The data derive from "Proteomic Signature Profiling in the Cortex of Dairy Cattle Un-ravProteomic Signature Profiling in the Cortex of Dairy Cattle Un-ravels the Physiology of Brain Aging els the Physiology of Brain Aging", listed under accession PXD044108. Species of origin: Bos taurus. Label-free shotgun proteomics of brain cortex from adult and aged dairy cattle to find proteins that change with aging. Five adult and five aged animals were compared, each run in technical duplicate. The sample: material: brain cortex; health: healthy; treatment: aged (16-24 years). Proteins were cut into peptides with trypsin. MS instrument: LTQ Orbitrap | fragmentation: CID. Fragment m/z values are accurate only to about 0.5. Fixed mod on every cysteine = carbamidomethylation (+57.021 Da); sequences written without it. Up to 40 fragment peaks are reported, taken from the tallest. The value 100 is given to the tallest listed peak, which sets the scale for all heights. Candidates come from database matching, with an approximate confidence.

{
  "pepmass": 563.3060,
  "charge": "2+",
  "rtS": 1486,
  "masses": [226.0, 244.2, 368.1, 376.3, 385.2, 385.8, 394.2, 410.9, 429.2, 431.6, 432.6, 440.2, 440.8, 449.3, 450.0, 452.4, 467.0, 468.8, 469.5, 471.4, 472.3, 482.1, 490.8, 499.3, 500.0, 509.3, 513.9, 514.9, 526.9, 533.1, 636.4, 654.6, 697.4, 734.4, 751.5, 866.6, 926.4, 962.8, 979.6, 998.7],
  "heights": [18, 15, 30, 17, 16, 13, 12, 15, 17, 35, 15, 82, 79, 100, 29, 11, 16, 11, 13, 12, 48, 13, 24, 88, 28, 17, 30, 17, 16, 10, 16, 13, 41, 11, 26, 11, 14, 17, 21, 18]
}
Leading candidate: (+42.01)-ADSRPKPANK (confidence 90%)
Modifications: acetylation on the N-terminus | Calculated mass: 1124.5938 Da | Mass error: +3.2 ppm | Explained intensity: 24% | Cleavages seen: 4 of 9 | Source protein: Tubulin polymerization-promoting protein (TPPP, Q27957) | Location: 2-11 | Residues whose order the peaks leave open: A1-D2, S3-R4, P5-K6, P7-N9
Annotated peaks: y4 at 429.2, y6 +PK at 654.6, y8++ +SR at 449.3, b4 at 472.3, b6 +PK at 697.4, b9 +PAN at 979.6, y2-NH3 at 244.2